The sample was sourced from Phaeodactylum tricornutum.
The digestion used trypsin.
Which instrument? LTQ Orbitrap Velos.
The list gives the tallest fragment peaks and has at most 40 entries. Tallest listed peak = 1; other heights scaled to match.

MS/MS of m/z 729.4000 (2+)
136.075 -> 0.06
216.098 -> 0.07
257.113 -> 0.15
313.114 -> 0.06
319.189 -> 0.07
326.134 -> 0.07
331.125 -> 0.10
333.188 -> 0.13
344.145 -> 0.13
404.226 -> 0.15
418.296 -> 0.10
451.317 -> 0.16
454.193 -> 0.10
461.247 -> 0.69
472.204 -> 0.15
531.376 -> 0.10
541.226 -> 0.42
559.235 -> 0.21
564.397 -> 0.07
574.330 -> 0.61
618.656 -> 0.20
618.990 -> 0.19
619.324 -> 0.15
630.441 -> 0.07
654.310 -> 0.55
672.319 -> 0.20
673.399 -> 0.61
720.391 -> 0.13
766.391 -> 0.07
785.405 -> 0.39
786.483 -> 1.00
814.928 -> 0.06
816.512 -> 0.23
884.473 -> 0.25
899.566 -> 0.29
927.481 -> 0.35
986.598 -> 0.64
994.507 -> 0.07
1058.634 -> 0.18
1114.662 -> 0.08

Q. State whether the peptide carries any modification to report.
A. Yes, it has acetylation on the N-terminus.

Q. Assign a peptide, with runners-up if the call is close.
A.
  (+42.01)-VDSQSILVIGATGR: very high

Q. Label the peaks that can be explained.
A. internal-SQ = 216.10 | b2+ = 257.11 | internal-DSQ-H2O = 313.11 | b3-H2O+ = 326.13 | internal-DSQ = 331.13 | y3+ = 333.19 | b3+ = 344.15 | y4+ = 404.23 | b4-H2O+ = 454.19 | y5+ = 461.25 | b4+ = 472.20 | b5-H2O+ = 541.23 | b5+ = 559.24 | y6+ = 574.33 | b6-H2O+ = 654.31 | b6+ = 672.32 | y7+ = 673.40 | precursor-H2O++ = 720.39 | b7+ = 785.41 | y8+ = 786.48 | b8+ = 884.47 | y9+ = 899.57 | y10+ = 986.60 | y11+ = 1114.66

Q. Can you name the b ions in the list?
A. b2, b3, b4, b5, b6, b7 and b8.

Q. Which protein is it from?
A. NAD(P)-binding domain-containing protein (PHATR_44077, B5Y5A0), residues 2 to 15.

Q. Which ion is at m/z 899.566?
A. The annotation at m/z 899.566 is y9+, which stands for the last 9 residues (ILVIGATGR), charge 1+.

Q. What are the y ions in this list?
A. y3, y4, y5, y6, y7, y8, y9, y10 and y11.